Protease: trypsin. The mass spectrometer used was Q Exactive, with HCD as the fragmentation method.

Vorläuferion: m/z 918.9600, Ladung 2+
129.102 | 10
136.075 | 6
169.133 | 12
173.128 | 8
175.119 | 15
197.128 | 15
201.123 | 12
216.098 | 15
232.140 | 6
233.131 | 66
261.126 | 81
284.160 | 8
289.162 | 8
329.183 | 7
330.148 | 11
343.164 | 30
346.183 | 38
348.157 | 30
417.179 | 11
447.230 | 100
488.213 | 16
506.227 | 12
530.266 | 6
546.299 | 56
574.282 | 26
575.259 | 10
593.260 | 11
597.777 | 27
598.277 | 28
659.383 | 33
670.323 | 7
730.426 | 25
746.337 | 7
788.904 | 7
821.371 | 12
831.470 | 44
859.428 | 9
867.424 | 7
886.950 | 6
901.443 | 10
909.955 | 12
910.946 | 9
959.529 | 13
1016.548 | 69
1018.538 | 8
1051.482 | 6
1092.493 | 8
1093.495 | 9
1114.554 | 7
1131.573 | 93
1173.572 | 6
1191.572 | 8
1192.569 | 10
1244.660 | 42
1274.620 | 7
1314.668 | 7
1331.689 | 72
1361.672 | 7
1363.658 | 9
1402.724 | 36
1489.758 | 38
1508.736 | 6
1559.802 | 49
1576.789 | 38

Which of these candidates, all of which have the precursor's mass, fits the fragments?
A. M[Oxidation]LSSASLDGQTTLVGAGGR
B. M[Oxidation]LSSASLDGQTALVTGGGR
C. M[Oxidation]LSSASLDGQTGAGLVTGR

M[Oxidation]LSSASLDGQTALVTGGGR (B).

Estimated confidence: very strong, 99%
Interpreted peaks: y(1) = 175.119 | y(2) = 232.140 | y(3) = 289.162 | y(4) = 346.183 | y(5) = 447.230 | y(6) = 546.299 | y(7) = 659.383 | y(8) = 730.426 | y(9) = 831.470 | y(10) = 959.529 | y(11) = 1016.548 | y(12) = 1131.573 | y(13) = 1244.660 | y(14) = 1331.689 | y(15) = 1402.724 | y(16) = 1489.758 | y(17) = 1576.789 | y(17)(2+) = 788.904 | b(2) = 261.126 | b(3) = 348.157 | b(5) = 506.227 | b(6) = 593.260 | b(8) = 821.371 | y(12)-NH3 = 1114.554 | y(14)-NH3 = 1314.668 | b(2)-CH4SO = 197.128 | b(3)-CH4SO = 284.160 | b(3)-H2O = 330.148 | b(4)-H2O = 417.179 | b(5)-H2O = 488.213 | a(2) = 233.131 | prec-H2O(2+) = 909.955 | internal LS-CO = 173.128 | internal LS = 201.123 | internal TGG = 216.098